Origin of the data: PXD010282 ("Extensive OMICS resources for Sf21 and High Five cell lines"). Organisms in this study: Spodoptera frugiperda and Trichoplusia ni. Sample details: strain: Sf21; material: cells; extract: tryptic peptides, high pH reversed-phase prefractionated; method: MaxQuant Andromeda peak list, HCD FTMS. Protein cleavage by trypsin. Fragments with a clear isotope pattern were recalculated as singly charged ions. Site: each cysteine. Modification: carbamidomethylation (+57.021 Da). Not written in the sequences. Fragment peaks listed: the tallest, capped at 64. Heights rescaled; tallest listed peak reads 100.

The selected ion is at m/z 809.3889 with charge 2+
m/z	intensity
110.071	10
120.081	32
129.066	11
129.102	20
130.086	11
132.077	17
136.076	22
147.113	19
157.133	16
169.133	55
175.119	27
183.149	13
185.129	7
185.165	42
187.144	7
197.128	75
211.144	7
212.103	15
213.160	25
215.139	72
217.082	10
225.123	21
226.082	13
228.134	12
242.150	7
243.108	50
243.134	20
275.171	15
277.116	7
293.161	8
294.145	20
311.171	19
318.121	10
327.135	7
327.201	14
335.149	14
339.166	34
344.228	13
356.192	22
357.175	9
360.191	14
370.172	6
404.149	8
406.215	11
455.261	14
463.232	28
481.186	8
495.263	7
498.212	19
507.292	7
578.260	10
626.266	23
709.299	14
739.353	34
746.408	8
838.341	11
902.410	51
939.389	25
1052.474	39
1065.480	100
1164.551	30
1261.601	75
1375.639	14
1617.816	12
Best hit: EINPVYYLQYCR (prob. 99%)
PTMs: only the fixed ones
Precursor error: -1.5 ppm
Matched intensity: 56%
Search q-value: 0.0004
Order not fixed by the main ion series: E1-I2
Fragment ions: 1065.480 y7+ | 1261.601 y9+ | 197.128 int(PV) | 215.139 a2+ | 169.133 int(PV-CO) | 902.410 y6+ | 339.166 b3-H2O+ | 739.353 y5+ | 1164.551 y8+ | 175.119 y1+ | 626.266 y4+ | 136.076 Imm-Y | 225.123 b2-H2O+ | 243.134 b2+ | 498.212 y3+ | 311.171 int(NPV) | 212.103 int(NP) | 360.191 int(PVY) | 1375.639 y10+ | 335.149 y2+ | 228.134 int(IN) | 318.121 y2-NH3+ | 357.175 b3+ | 481.186 y3-NH3+ | 242.150 int(LQ) | 327.135 int(YY)